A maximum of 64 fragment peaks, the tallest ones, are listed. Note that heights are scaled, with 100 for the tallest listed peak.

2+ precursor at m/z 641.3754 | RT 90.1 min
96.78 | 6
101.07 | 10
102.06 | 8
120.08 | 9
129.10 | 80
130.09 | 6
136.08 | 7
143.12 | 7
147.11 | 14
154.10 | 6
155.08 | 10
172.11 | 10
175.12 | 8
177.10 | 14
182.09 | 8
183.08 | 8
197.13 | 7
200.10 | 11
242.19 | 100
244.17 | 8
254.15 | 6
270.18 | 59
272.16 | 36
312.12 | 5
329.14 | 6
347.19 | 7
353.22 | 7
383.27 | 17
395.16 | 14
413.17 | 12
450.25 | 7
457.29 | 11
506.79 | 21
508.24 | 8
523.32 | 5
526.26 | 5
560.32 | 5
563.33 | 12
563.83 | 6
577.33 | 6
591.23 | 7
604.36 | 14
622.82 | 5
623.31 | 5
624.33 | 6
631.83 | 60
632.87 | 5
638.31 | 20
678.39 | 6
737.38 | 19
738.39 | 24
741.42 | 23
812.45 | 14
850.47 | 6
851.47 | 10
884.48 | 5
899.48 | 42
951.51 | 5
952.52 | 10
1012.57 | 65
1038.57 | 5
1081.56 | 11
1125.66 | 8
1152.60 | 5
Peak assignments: 120.08 (imm F), 129.10 (a1), 130.09 (y1-17), 147.11 (y1), 242.19 (a2), 244.17 (y2), 254.15 (LSA-18 internal), 270.18 (b2), 272.16 (LSA internal), 383.27 (b3), 450.25 (y8(2+)), 457.29 (y4), 506.79 (y9(2+)), 523.32 (b5-18), 563.33 (y10(2+)), 604.36 (y5), 632.87 (p-17(2+)), 678.39 (b6), 741.42 (y6), 812.45 (y7), 899.48 (y8), 1012.57 (y9), 1125.66 (y10)
Proposed sequence: [Carbamidomethyl]-VILSAHFGRPK [0.80]
Neutral mass: 1280.736 Da

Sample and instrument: Sample conditions: organism: Synechococcus; treatment: cyanophage infection. The digesting enzyme was trypsin. Spectra were recorded on Q Exactive using HCD fragmentation.